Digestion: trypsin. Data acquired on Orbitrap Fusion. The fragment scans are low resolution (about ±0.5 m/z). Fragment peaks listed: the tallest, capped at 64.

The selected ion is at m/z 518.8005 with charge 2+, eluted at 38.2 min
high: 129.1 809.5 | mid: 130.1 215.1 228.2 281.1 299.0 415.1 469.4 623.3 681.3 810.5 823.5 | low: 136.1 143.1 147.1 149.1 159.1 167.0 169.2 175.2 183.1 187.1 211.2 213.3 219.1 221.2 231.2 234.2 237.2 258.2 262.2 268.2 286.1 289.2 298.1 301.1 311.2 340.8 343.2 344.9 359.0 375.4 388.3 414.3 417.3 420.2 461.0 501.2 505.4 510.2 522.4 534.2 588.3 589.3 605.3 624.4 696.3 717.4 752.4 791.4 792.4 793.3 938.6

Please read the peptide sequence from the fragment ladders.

The neutral mass of the precursor (m/z 518.8005, 2+) is 1035.586 Da.

y fragments, read from the C-terminus, starting with one water and one proton (19.018):
y1 175.2: +156.2 = R
y2 262.2: +87.0 = S
y3 375.4: +113.2 = L/I
y4 522.4: +147.0 = F
y5 623.3: +100.9 = T
y6 809.5: +186.2 = W
Delta (MH+ - last y): 227.1 = a gap consistent with A + R, or K/Q + V, or L/I + N

Reading from the N-terminal end, the b series starts at a proton (1.007):
b2 228.2: +227.2 = a gap consistent with A + R, or K/Q + V, or L/I + N
b3 414.3: +186.1 = W

Result: {227.2}WTFLSR, incomplete where a mass is shown. Each L may be isoleucine.

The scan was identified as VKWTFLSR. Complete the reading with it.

227.2: VK, 227.163 by calculation
The peptide's calculated mass is 1035.587 Da.

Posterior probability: 99%
Identified fragments: y1 at 175.2, y2 at 262.2, y3 at 375.4, y4 at 522.4, y5 at 623.3, y6 at 809.5, y7++ at 469.4, b2 at 228.2, b3 at 414.3, y4-NH3 at 505.4, y5-H2O at 605.3, y6-H2O at 791.4, b2-NH3 at 211.2, imm(W) at 159.1, y5 M+1 at 624.4, y6 M+1 at 810.5